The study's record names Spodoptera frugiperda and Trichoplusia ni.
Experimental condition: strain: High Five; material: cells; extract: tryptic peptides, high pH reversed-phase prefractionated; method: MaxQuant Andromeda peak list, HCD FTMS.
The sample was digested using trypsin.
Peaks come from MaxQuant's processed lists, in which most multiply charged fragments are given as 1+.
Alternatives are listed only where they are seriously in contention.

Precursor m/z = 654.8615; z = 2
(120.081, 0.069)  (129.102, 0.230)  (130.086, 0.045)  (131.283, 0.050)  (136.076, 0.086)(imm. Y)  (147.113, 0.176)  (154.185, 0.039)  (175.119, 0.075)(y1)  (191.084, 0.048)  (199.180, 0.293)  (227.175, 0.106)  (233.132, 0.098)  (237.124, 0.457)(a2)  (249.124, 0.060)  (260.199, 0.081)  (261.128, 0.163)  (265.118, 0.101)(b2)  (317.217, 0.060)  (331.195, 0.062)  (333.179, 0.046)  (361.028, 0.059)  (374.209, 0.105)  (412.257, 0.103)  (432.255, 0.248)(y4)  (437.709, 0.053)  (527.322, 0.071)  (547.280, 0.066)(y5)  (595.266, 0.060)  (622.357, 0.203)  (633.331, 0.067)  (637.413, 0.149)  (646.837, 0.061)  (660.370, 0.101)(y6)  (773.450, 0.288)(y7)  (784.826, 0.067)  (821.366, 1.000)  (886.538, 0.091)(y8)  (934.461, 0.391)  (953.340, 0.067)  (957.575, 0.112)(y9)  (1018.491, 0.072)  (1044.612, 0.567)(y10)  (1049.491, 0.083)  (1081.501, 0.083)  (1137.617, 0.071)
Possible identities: {"TYSAILLDGSLR": 0.99}
PTMs: none
Theoretical neutral mass: 1307.7085 Da
Error: -0.1 ppm
Intensity explained: 33%
Backbone bonds with an ion: 8 of 11
Protein: [histone H3]-trimethyl-L-lysine(9) demethylase (LOC113505720, A0A7E5WVY9)
Protein positions: 724-735
Observed mass: 1307.708 Da